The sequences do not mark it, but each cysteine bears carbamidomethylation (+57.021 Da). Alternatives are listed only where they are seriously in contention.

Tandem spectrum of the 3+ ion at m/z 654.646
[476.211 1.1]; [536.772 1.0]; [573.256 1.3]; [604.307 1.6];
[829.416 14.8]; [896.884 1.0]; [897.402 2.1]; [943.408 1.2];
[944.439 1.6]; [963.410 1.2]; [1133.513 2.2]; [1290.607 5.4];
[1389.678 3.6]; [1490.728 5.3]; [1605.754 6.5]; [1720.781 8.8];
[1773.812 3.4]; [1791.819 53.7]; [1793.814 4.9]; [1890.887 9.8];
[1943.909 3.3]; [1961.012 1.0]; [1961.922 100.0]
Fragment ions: 476.21 = y4+; 604.31 = y5+ +K; 829.42 = y7+ +PQ; 944.44 = y8+ +D; 536.77 = y9++ +K; 1290.61 = y11+ +SM; 1389.68 = y12+ +V; 1490.73 = y13+ +T; 1605.75 = y14+ +D; 1720.78 = y15+ +D; 1791.82 = y16+ +A; 1890.89 = y17+ +V; 573.26 = b6+; 1133.51 = b11+; 1773.81 = y16-H2O+; 1961.92 = precursor+
Plausible peptides: {"AVADDTVSMKDPQKDADR": "high"}
Modifications: none
Chemical formula: C79H132N24O32S
Calculated mass: 1960.9160 Da
Species: Caulobacter vibrioides

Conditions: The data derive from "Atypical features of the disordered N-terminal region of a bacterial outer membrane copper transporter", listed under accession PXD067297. In terms of species, the sample is from Caulobacter vibrioides NA1000. Experimental condition: strain: NA1000; medium: PYE. The enzyme used for digestion was trypsin. The peptides were measured on timsTOF Pro.